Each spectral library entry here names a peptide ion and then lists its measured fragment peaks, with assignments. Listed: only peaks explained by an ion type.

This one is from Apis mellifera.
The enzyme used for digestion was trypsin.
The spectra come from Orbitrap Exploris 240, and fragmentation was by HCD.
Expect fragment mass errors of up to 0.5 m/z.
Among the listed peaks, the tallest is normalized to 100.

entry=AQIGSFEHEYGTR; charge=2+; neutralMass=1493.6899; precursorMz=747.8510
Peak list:
136.15 [18] <immonium Y>
175.17 [30] <y(1)>
183.14 [40] <b(2)-NH3>
200.17 [100] <b(2)>
258.19 [13] <y(2)-H2O>
313.20 [11] <b(3)>
333.23 [13] <y(3)>
496.31 [28] <y(4)>
497.28 [10] <y(4) 13C>
625.37 [15] <y(5)>
762.43 [41] <y(6)>
763.34 [12] <y(6) 13C>
891.49 [15] <y(7)>
1038.57 [16] <y(8)>
1039.59 [12] <y(8) 13C>
1182.64 [49] <y(10)>
1183.62 [45] <y(10) 13C>
1295.73 [22] <y(11)>
1296.75 [22] <y(11) 13C>
Confidence: secure

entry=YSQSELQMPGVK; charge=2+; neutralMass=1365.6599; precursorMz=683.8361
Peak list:
129.18 [10] <y(1)-H2O>
147.16 [15] <y(1)>
223.19 [21] <a(2)>
228.17 [5] <y(2)-H2O>
233.19 [10] <b(2)-H2O>
246.29 [9] <y(2)>
251.13 [10] <b(2)>
285.25 [6] <y(3)-H2O>
303.30 [12] <y(3)>
330.21 [7] <y(6)++>
361.23 [12] <b(3)-H2O>
379.26 [6] <b(3)>
382.32 [5] <y(4)-H2O>
400.34 [100] <y(4)>
401.34 [30] <y(4) 13C>
513.29 [6] <y(5)-H2O>
531.36 [19] <y(5)>
532.24 [8] <y(5) 13C>
641.43 [5] <y(6)-H2O>
642.38 [7] <y(6)-NH3>
659.44 [8] <y(6)>
772.50 [15] <y(7)>
773.49 [8] <y(7) 13C>
901.58 [6] <y(8)>
988.64 [17] <y(9)>
989.59 [9] <y(9) 13C>
Confidence: secure

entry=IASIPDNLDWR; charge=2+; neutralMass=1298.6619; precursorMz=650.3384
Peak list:
157.21 [34] <a(2)>
159.14 [22] <immonium W>
175.13 [26] <y(1)>
185.20 [61] <b(2)>
254.20 [75] <b(3)-H2O>
272.22 [50] <b(3)>
344.24 [10] <y(2)-NH3>
357.28 [7] <a(4)>
361.22 [73] <y(2)>
362.16 [14] <y(2) 13C>
703.41 [35] <y(5)>
704.39 [17] <y(5) 13C>
818.45 [8] <y(6)>
915.53 [100] <y(7)>
916.51 [47] <y(7) 13C>
1115.63 [11] <y(9)>
1116.52 [8] <y(9) 13C>
Confidence: secure